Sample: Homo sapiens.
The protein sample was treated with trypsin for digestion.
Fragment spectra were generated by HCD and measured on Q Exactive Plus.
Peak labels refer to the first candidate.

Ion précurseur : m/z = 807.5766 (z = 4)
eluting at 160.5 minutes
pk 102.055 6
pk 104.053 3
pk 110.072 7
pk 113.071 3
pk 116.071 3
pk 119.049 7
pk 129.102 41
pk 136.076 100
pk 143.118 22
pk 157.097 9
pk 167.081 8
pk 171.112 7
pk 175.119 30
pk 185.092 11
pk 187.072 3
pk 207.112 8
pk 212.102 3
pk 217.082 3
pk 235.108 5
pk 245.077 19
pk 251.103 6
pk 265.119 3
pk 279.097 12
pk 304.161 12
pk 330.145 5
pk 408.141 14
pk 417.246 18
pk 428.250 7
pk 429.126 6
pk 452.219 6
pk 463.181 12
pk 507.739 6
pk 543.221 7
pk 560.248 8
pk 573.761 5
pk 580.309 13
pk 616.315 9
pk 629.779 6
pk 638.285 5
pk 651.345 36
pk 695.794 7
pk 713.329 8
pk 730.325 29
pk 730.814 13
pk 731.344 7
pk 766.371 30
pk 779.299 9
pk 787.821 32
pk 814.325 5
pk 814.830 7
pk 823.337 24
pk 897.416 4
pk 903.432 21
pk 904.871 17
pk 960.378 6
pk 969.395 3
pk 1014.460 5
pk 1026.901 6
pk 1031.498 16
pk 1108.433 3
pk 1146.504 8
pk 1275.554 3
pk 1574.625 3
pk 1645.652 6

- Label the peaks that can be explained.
  175.119  y(1) +R
304.161  y(2) +E
417.246  y(3) +L
580.309  y(4) +Y
651.345  y(5) +A
766.371  y(6) +D
903.432  y(7) +H
452.219  y(7)^2
1031.498  y(8) +Q
1146.504  y(9) +D
573.761  y(9)^2
1275.554  y(10) +E
638.285  y(10)^2
695.794  y(11)^2 +D
779.299  y(12)^2 +S(ph)
171.112  b(2) +GL
428.250  b(4) +KE
616.315  b(6) +GM
1014.460  y(8)-NH3
507.739  y(8)-NH3^2
1574.625  y(13)-H3PO4
787.821  y(13)-H3PO4^2
1645.652  y(14)-H3PO4
823.337  y(14)-H3PO4^2
904.871  y(15)-H3PO4^2
969.395  y(16)-H3PO4^2
1026.901  y(17)-H3PO4^2
1108.433  y(18)-H3PO4^2
713.329  b(7)-NH3
897.416  b(9)-NH3
143.118  a(2)
157.097  internal PS-CO
167.081  internal PS-H2O
185.092  internal PS
187.072  internal EG
207.112  internal YA-CO
212.102  internal NP
217.082  internal DE-CO
235.108  internal YA
245.077  internal DE
251.103  internal SY
279.097  internal YD
408.141  internal YDE
463.181  internal PSYD
102.055  imm(E)
104.053  imm(M)
110.072  imm(H)
136.076  imm(Y)

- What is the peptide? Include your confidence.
  GLKEGMNPSYDEYADS(ph)DEDQHDAYLER 99%

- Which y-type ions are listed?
  y1, y2, y3, y4, y5, y6, y7, y8, y9, y10, y11 and y12.

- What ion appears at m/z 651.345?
  You are looking at y(5) at m/z 651.345, which corresponds to the last 5 residues (AYLER), charge 1+.

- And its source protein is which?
  FACT complex subunit SSRP1 (SSRP1, Q08945), residues 429 to 455.

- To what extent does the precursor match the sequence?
  Theory gives m/z 807.5750; the error is then +1.9 ppm.